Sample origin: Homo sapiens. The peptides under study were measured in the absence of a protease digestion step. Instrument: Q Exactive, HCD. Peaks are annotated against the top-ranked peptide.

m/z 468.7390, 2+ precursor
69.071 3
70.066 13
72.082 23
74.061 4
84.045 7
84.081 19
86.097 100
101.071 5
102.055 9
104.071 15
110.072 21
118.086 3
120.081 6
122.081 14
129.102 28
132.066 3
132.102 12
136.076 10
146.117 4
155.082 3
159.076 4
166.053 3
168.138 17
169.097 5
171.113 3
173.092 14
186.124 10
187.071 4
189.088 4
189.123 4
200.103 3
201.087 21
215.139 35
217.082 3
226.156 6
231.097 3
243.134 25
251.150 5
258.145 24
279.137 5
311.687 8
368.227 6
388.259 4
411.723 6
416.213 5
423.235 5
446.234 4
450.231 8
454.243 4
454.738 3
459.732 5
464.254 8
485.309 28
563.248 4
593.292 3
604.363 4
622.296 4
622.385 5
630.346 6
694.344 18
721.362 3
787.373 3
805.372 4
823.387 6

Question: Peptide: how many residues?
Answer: Number of residues: 8.

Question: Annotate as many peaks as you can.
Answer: 74.06 = imm T, 84.05 = imm E-H2O, 84.08 = imm K-NH3, 86.10 = imm L/I, 102.06 = imm E, 132.10 = y1, 215.14 = a2, 243.13 = b2, 279.14 = y2, 416.21 = int(TEGK), 459.73 = prec-H2O 2+, 464.25 = y4, 593.29 = y5, 630.35 = y6-CH4SO, 694.34 = y6, 805.37 = b7, 823.39 = y7

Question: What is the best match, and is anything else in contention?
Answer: IETEGKM[+15.9949]I
P(correct): 99%
Runners-up: none found